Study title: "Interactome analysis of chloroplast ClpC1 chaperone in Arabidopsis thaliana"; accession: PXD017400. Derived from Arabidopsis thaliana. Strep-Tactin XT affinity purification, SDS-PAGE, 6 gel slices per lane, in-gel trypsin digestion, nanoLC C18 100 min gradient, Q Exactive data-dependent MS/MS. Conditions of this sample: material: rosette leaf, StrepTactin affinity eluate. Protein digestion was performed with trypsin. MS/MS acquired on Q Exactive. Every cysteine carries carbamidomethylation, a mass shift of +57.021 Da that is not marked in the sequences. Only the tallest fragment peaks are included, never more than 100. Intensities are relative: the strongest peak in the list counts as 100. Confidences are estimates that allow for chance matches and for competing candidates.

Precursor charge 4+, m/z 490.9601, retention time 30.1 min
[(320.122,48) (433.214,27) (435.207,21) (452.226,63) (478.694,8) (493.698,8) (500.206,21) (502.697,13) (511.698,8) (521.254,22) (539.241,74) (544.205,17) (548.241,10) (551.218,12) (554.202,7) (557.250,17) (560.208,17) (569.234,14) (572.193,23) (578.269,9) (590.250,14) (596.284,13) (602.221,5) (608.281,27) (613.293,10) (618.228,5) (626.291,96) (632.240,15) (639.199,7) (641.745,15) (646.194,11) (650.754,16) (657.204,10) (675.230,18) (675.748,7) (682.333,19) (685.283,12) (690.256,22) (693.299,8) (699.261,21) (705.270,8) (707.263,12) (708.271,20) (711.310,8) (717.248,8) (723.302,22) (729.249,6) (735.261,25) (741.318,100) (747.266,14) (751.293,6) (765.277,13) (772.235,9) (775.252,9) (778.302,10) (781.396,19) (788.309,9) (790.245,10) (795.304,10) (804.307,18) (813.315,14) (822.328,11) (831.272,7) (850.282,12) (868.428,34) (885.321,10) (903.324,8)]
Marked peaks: y3 +YNR (452.23) | y5 +SS (626.29) | y6 +D (741.32) | y7++ +K (435.21) | y9++ +D(al)E (569.23) | y10++ +Y (650.75) | y11++ +D (708.27) | y13++ +DL (822.33) | b4 (433.21) | y4-H2O (521.25) | y5-H2O (608.28) | y6-H2O (723.30) | y10-H2O++ (641.75) | y11-H2O++ (699.26) | y13-H2O++ (813.32) | int GFD (320.12)
Proposed peptides:
  IGFDLDYDEKDSSYNR, carrying an aluminium ion in place of three protons (+23.958 Da) at an undetermined site (probable, 90%)